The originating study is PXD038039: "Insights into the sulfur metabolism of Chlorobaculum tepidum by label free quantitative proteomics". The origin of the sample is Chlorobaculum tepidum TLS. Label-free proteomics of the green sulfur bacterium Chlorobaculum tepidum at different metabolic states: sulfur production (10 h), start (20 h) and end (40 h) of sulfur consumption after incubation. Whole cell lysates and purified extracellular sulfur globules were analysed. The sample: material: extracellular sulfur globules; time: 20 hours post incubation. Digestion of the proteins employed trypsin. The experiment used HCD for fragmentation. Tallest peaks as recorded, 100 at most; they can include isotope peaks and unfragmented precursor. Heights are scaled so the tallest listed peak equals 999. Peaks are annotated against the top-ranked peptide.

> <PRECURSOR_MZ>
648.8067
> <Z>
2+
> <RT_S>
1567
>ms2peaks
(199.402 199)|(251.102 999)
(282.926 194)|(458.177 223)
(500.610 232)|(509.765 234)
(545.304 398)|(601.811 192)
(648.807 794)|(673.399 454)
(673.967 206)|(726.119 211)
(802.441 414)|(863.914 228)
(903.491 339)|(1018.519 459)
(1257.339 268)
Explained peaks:
ion	m/z
y4	545.304
y5 +K	673.399
y6 +E	802.441
y7 +T	903.491
y8 +D	1018.519
y8++	509.765
a2	251.102
precursor++	648.807
Best hit: DYDTEKLQER
Est. probability: 99%
Mods: none
Theoretical neutral mass: 1295.5994 Da
Precursor error: -0.4 ppm
Share of listed intensity explained: 68%
Bonds covered: 5 of 9
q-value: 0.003
Protein: Chaperonin GroEL (groEL, Q8KF02)
Location: 359-368
Species: Chlorobaculum tepidum
Observed mass: 1295.599 Da
Residues the ladder does not order: D1-Y2, L7-R10